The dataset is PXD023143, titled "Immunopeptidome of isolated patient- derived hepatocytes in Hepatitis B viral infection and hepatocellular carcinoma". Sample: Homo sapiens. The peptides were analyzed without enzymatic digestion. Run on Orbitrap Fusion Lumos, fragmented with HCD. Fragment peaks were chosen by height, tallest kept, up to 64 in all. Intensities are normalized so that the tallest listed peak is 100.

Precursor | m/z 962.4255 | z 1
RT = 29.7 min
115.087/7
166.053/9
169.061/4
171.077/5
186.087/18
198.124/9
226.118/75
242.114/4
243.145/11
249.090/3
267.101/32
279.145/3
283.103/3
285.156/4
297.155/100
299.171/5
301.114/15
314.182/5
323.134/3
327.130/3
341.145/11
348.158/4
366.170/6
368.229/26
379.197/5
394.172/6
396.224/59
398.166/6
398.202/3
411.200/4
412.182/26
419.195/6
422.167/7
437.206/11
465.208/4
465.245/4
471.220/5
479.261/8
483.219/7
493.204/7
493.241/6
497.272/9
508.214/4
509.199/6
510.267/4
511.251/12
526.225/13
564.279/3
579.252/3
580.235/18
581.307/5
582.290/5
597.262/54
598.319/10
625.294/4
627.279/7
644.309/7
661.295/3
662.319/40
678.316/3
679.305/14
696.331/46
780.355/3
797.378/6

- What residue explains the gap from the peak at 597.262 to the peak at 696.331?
  The separation is 99.069, consistent with valine (V) at residue mass 99.068.

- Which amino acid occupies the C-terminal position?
  Residue: methionine (M).

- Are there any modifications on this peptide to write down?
  Affirmative: oxidation on M9.

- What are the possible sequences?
  NADPQAVTM[+15.9949] - high, 99%

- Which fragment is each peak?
  166.05 y1; 267.10 y2; 366.17 y3; 437.21 y4; 662.32 y6; 186.09 b2; 301.11 b3; 398.17 b4; 526.23 b5; 597.26 b6; 696.33 b7; 797.38 b8; 249.09 y2-H2O; 348.16 y3-H2O; 419.20 y4-H2O; 598.32 y6-CH4SO; 644.31 y6-H2O; 508.21 b5-H2O; 509.20 b5-NH3; 579.25 b6-H2O; 580.24 b6-NH3; 678.32 b7-H2O; 679.31 b7-NH3; 780.36 b8-NH3; 297.16 PQA internal; 299.17 QAV internal; 341.15 DPQ internal; 396.22 PQAV internal; 412.18 ADPQ internal; 497.27 PQAVT internal

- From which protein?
  Melanoma-associated antigen D2 (MAGED2, Q9UNF1), residues 110 to 118.

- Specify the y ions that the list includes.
  y1, y2, y3, y4 and y6.

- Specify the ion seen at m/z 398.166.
  That peak, m/z 398.166, is b4: the first 4 residues (NADP), charge 1+.